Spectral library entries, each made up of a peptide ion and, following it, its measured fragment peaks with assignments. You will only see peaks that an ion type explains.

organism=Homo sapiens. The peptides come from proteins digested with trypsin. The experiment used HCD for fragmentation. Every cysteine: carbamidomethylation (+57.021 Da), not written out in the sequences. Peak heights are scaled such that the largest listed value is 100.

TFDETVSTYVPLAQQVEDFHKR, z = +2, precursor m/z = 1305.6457
(303.2135,2%) (y2)
(440.2732,4%) (y3)
(493.1930,5%) (b4)
(576.2319,11%) (b5-H2O)
(587.3398,12%) (y4)
(675.2943,11%) (b6-H2O)
(702.3629,5%) (y5)
(831.4091,4%) (y6)
(1026.4452,6%) (b9-H2O)
(1257.6179,4%) (y10)
(1258.6235,5%) (y10 iso1)
(1297.1317,10%) (prec-NH3++)
(1450.7623,4%) (y12-NH3)
(1467.7686,100%) (y12)
(1566.8220,19%) (y13)
(1729.9067,13%) (y14)
(1918.0059,16%) (y16)
Probability correct: 99%

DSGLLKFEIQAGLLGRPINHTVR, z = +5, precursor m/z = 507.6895
(110.0715,9%) (immonium H)
(120.0809,16%) (immonium F)
(129.0654,4%) (internal AG)
(143.1178,18%) (internal GL-CO)
(171.1130,6%) (internal GL)
(175.0713,48%) (a2)
(175.1188,14%) (y1)
(185.0554,12%) (b2-H2O)
(203.0661,17%) (b2)
(242.0771,16%) (b3-H2O)
(242.1500,12%) (internal IQ)
(242.1865,8%) (internal LK)
(260.0876,11%) (b3)
(277.1185,11%) (internal FE)
(325.1865,8%) (internal PIN)
(345.1782,6%) (a4)
(373.1713,8%) (b4)
(375.2372,10%) (y3)
(388.2303,8%) (y10+++)
(425.9232,7%) (y11+++)
(444.9317,11%) (y12+++)
(468.6121,11%) (y13+++)
(486.2534,6%) (b5)
(516.7924,6%) (y9-NH3++)
(518.2997,10%) (internal LKFE)
(525.3013,69%) (y9++)
(572.8389,6%) (y10-H2O++)
(573.3326,9%) (y10-NH3++)
(581.8437,100%) (y10++)
(638.3844,21%) (y11++)
(658.3884,8%) (y12-NH3++)
(666.8961,80%) (y12++)
(683.7298,5%) (y18+++)
(693.9016,9%) (y13-NH3++)
(702.4153,81%) (y13++)
(757.9301,21%) (y14-NH3++)
(766.4438,23%) (y14++)
(822.9867,8%) (y15++)
(836.4743,13%) (y7)
(887.5063,5%) (y16++)
(890.4607,17%) (b8)
(961.0464,5%) (y17++)
Probability correct: 99%

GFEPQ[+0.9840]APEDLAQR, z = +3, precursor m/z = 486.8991
(120.0807,58%) (immonium F)
(158.0921,3%) (y1-NH3)
(169.0968,3%) (internal AP)
(175.1185,20%) (y1)
(177.1017,100%) (a2)
(199.1071,36%) (internal EP-CO)
(200.1044,4%) (internal AQ)
(201.0863,6%) (internal Q[+0.9840]A)
(201.1232,9%) (internal DL-CO)
(205.0966,40%) (b2)
(209.0914,11%) (internal EP-H2O)
(227.1019,70%) (internal EP)
(229.1177,3%) (internal DL)
(277.1166,3%) (internal FE)
(286.1493,8%) (y2-NH3)
(298.1388,41%) (internal PQ[+0.9840]A)
(303.1766,19%) (y2)
(324.1168,3%) (internal PED-H2O)
(334.1381,6%) (b3)
(342.1284,27%) (internal PED)
(357.1861,5%) (y3-NH3)
(374.2134,70%) (y3)
(405.7070,11%) (y7-H2O++)
(413.1645,6%) (internal APED)
(414.7127,38%) (y7++)
(431.1903,3%) (b4)
(450.2307,5%) (y8++)
(455.2105,4%) (internal PEDL)
(470.2721,3%) (y4-NH3)
(524.2330,4%) (internal PQ[+0.9840]APE)
(526.2525,3%) (internal PEDLA)
(560.2321,4%) (b5)
(563.2806,4%) (y10++)
(602.3237,69%) (y5)
(613.2576,3%) (b6-H2O)
(631.2697,20%) (b6)
(639.2598,11%) (internal PQ[+0.9840]APED)
(713.3557,17%) (y6-H2O)
(731.3654,36%) (y6)
(810.4135,4%) (y7-H2O)
(811.3988,5%) (y7-NH3)
(828.4180,74%) (y7)
(899.4551,26%) (y8)
(1010.4838,4%) (y9-H2O)
(1028.4991,9%) (y9)
Probability correct: 99%

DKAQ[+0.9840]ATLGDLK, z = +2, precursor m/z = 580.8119
(129.1027,71%) (y1-H2O)
(130.0869,11%) (y1-NH3)
(143.1184,31%) (internal LG-CO)
(147.1132,26%) (y1)
(171.1131,20%) (internal LG)
(226.1191,84%) (b2-H2O)
(227.1016,6%) (b2-NH3)
(242.1864,13%) (y2-H2O)
(244.1297,49%) (b2)
(260.1976,100%) (y2)
(287.1720,3%) (a3)
(297.1564,21%) (b3-H2O)
(315.1674,24%) (b3)
(426.1997,8%) (b4-H2O)
(432.2471,17%) (y4)
(444.2089,11%) (b4)
(497.2406,3%) (b5-H2O)
(515.2458,3%) (b5)
(523.3022,6%) (y10++)
(523.8027,8%) (y10++ iso1)
(545.3306,11%) (y5)
(571.8098,10%) (prec-H2O++)
(572.3101,10%) (prec-H2O++ iso1)
(646.3819,20%) (y6)
(711.3751,3%) (b7-H2O)
(717.4161,45%) (y7)
(729.3758,7%) (b7)
(828.4506,9%) (y8-H2O)
(846.4571,44%) (y8)
(883.4228,7%) (b9-H2O)
(899.4914,3%) (y9-H2O)
(901.4290,35%) (b9)
(917.4979,93%) (y9)
Probability correct: 99%